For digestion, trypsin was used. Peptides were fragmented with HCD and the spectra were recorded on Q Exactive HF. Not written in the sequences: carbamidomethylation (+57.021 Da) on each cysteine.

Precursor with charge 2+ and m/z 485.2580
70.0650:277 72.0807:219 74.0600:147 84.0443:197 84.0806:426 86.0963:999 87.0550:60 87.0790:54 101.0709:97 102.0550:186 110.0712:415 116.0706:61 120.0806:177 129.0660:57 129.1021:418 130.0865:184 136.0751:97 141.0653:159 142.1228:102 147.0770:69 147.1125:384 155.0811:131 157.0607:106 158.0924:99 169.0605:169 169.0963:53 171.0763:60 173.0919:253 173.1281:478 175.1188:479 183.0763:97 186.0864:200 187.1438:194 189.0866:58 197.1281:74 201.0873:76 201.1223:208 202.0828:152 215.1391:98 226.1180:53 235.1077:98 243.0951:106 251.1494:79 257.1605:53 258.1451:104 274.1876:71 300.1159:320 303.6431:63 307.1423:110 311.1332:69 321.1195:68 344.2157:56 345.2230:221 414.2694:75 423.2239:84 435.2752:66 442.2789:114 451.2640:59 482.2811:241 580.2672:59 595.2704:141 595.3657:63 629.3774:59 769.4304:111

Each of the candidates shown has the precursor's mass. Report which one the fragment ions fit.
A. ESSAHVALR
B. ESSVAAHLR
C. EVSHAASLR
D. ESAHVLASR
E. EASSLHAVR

Candidate E.

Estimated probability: 0.99
Fragment matches:
m/z 72.0807: V immonium
m/z 84.0443: E-H2O immonium
m/z 86.0963: L/I immonium
m/z 102.0550: a1
m/z 110.0712: H immonium
m/z 158.0924: y1-NH3
m/z 173.0919: a2
m/z 175.1188: y1
m/z 183.0763: b2-H2O
m/z 201.0873: b2
m/z 257.1605: y2-NH3
m/z 274.1876: y2
m/z 345.2230: y3
m/z 482.2811: y4
m/z 595.3657: y5
m/z 769.4304: y7